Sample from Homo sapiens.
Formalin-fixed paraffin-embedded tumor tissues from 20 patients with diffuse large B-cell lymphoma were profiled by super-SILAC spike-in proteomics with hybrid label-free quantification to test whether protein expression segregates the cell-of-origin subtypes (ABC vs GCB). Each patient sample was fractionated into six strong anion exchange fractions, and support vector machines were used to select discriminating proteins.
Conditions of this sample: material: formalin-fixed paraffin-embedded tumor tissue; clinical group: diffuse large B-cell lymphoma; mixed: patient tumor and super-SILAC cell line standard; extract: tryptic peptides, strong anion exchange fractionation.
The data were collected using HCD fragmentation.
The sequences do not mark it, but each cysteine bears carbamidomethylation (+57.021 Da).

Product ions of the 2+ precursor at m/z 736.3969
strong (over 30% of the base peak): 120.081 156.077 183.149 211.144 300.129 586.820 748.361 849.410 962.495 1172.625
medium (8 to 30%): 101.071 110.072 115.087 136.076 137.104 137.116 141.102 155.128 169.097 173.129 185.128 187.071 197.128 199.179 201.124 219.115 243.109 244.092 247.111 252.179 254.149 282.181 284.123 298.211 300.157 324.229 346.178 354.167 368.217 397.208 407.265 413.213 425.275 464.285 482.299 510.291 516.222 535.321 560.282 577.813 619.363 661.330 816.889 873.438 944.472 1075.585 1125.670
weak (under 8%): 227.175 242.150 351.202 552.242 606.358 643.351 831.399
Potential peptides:
- ADLPLLTSTFLGSH [secure]
Modified residues: none | Share of listed intensity explained: 66% | Bond coverage: 12 of 13 | Protein's organism: Homo sapiens | Precursor neutral mass: 1470.779 Da | Residues the ladder does not order: A1-D2
Fragment ions: 183.149 is internal-LP-CO | 211.144 is internal-LP | 849.410 is y8 | 962.495 is y9 | 586.820 is y11²⁺ | 156.077 is y1 | 300.129 is y3 | 748.361 is y7 | 1172.625 is y11 | 120.081 is Imm-F | 324.229 is internal-LPL | 110.072 is Imm-H | 413.213 is y4 | 397.208 is b4 | 560.282 is y5 | 1075.585 is y10 | 510.291 is b5 | 661.330 is y6 | 187.071 is b2 | 577.813 is y11-H2O²⁺ | 243.109 is y2 | 199.179 is internal-LL-CO | 300.157 is b3 | 482.299 is a5 | 425.275 is internal-PLLT | 831.399 is y8-H2O | 227.175 is internal-LL